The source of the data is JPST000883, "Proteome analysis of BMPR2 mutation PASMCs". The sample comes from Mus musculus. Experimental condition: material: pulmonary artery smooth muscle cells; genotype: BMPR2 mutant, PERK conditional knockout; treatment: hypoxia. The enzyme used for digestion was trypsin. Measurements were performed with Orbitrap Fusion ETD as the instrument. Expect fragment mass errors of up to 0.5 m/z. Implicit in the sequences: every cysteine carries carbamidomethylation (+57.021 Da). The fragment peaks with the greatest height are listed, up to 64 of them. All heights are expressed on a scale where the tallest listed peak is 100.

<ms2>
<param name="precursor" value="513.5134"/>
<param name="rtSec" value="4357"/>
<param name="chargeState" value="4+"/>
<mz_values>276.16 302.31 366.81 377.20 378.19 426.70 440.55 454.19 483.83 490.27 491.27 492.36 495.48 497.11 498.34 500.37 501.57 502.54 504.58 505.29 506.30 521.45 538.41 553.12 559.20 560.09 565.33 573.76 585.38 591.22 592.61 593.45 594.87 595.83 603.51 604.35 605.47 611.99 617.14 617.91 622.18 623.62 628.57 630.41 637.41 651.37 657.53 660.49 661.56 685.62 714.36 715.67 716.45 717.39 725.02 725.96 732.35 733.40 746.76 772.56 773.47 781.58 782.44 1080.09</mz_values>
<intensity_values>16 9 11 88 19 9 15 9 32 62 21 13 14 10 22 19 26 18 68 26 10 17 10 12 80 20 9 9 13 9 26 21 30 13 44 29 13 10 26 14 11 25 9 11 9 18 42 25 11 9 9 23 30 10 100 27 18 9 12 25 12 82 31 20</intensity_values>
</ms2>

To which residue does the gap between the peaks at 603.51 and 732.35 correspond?
The gap is 128.84, which matches glutamate (E), residue mass 129.04.

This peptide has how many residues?
19 residues.

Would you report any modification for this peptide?
No, none.

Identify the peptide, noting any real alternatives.
SMKGTGTDEDALIEILTTR (99%)

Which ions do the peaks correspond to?
mz,ion
276.16,y2 +TR
377.20,y3 +T
490.27,y4 +L
603.51,y5 +I
302.31,y5^2
732.35,y6 +E
637.41,y11^2
505.29,b5
454.19,b9^2
660.49,b13^2
725.02,b14^2 +E
781.58,b15^2 +I
585.38,y5-H2O
538.41,b11-H2O^2
594.87,b12-H2O^2
772.56,b15-H2O^2
378.19,y3 iso1
491.27,y4 iso1
506.30,b5 iso1
733.40,y6 iso1

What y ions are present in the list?
y2, y3, y4, y5, y6 and y11.

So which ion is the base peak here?
The peak at m/z 725.02 is b14^2: the first 14 residues (SMKGTGTDEDALIE), charge 2+.